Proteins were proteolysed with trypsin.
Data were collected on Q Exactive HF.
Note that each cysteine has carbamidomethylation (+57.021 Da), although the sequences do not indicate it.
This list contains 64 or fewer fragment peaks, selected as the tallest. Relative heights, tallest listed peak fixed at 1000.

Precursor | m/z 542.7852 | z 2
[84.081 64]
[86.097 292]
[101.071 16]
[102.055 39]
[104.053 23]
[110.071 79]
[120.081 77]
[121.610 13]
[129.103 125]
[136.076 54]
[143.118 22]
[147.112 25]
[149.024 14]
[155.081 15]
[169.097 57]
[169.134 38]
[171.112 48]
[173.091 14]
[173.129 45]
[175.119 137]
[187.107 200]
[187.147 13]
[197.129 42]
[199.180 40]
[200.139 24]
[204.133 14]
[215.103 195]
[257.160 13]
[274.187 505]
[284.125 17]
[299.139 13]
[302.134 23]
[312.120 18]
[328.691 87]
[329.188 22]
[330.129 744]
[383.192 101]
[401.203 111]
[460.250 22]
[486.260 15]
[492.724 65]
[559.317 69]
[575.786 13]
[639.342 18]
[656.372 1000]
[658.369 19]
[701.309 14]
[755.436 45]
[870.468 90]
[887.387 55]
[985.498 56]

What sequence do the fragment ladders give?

Precursor (2+) at m/z 542.7852: neutral mass 1083.556 Da.

y-ion ladder, read starting at the C-terminus, from H2O plus a proton (19.018):
y1 175.119: +156.101 = R
y2 274.187: +99.068 = V
y 460.250: +186.063 = a gap that fits W, or A + D, or E + G (order open)
y 559.317: +99.067 = V
y 656.372: +97.055 = P
y 755.436: +99.064 = V
y 870.468: +115.032 = D
y 985.498: +115.030 = D
From the last y ion to the whole peptide (MH+): 99.07 = V

b-ion ladder, read starting at the N-terminus, from a single proton (1.007):
b2 215.103: +214.096 = a gap that fits D + V (order open)
b3 330.129: +115.026 = D

Result: VDDVPV[gap 186.063]VR, incomplete where a mass is shown.

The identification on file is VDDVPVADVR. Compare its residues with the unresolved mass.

186.063 Da is AD, whose residues add up to 186.064.
Total: 1083.556 Da calculated, 1083.556 Da from the precursor.

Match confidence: 0.99
Ions assigned: int(VA-CO) 143.118, int(VP-CO) 169.134, int(VA) 171.112, y1 175.119, a2 187.107, int(VP) 197.129, b2 215.103, y2-NH3 257.160, y2 274.187, a3 302.134, b3-H2O 312.120, y6++ 328.691, b3 330.129, int(PVAD) 383.192, y4 460.250, y5 559.317, y6-NH3 639.342, y6 656.372, y7 755.436, y8 870.468, y9 985.498